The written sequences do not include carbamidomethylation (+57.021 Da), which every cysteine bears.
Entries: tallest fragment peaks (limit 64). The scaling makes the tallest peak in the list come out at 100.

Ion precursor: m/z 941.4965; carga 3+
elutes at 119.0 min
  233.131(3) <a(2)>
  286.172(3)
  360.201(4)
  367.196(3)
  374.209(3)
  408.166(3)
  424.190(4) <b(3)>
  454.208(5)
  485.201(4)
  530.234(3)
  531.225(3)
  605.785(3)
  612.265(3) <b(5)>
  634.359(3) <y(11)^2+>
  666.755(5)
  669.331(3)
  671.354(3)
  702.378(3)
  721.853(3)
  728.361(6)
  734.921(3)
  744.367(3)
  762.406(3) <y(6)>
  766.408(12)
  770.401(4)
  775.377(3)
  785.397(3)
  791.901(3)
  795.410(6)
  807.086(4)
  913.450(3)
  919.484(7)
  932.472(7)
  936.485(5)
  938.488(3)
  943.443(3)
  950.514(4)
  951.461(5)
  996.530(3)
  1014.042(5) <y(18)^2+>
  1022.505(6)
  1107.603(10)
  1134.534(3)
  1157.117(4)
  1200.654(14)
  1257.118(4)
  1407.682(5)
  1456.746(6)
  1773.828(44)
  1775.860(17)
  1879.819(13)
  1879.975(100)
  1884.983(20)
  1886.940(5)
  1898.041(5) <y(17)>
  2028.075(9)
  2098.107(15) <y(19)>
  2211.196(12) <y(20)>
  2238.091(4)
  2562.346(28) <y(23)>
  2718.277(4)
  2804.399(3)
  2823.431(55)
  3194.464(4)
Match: M(+15.99)IYSTLAEELSTTVHALALHTYTIK
Estimated confidence: 90%
Other possibilities: none found
Mods: oxidation on M1
Calculated monoisotopic mass: 2821.4572 Da
Precursor mass error: +3.7 ppm
Matched intensity: 15%
Protein: DNA-binding transcriptional regulator BolA (bolA, P0ABE2)
Protein positions: 59-83
Order not fixed by the main ion series: M1-I2, S4-T5, E9-V14, H15-L19, H20-K25

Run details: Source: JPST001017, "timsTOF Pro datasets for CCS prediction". The biological source of the sample is Escherichia coli. Sample details: run type: fraction series; extract: tryptic digest, SCX StageTip fractionation; fraction: SCX fraction 1. The protein sample was treated with trypsin for digestion. Run on timsTOF Pro.